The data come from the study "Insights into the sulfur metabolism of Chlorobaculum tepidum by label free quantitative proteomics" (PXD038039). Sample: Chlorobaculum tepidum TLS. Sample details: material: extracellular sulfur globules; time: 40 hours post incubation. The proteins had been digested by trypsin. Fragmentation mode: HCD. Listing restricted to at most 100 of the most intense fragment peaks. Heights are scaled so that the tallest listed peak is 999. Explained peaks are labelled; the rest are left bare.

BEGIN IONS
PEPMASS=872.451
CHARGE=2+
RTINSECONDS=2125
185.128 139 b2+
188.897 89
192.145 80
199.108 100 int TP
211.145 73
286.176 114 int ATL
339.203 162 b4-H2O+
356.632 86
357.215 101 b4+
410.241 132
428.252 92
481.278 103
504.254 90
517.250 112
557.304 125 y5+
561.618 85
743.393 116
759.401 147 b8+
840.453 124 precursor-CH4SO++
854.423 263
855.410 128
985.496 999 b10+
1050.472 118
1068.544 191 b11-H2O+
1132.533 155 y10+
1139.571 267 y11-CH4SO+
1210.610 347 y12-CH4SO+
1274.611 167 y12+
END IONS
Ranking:
1. LAATLAAM[+15.9949]PETTPVADR (confidence 90%)
Formula: C74H126N20O26S
Bonds covered: 7 of 16
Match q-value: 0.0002
Source protein: DUF123 domain-containing protein (CT0201, Q8KFW9)
Protein's organism: Chlorobaculum tepidum
Precursor neutral mass: 1742.887 Da
Order not shown by the fragments: L1-A2, A3-T4, P9-E10, P13-R17